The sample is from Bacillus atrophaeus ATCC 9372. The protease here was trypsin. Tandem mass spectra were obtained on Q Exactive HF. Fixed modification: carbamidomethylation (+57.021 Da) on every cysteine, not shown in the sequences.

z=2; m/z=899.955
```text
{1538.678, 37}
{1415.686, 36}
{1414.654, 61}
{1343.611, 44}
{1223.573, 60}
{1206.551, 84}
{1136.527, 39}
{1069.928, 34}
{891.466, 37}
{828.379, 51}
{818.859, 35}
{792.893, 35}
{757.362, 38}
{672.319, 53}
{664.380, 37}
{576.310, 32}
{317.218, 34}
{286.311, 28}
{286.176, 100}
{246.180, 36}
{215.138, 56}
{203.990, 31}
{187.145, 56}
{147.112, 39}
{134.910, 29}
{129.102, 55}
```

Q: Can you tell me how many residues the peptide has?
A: Length: 17 residues.

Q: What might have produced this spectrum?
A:
#1 TIAVAHAEDSEVMQAVK, 99%

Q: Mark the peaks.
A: y1-H2O (129.102); y1 (147.112); a2 (187.145); b2 (215.138); y2 (246.180); b3 (286.176); y3 (317.218); y5 (576.310); b7 (664.380); y12++ (672.319); y14++ (757.362); y15++ (792.893); y8 (891.466); y11 (1206.551); b12 (1223.573); y12 (1343.611); y13 (1414.654)

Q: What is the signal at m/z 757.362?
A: m/z 757.362: y14++, the last 14 residues (VAHAEDSEVMQAVK), charge 2+.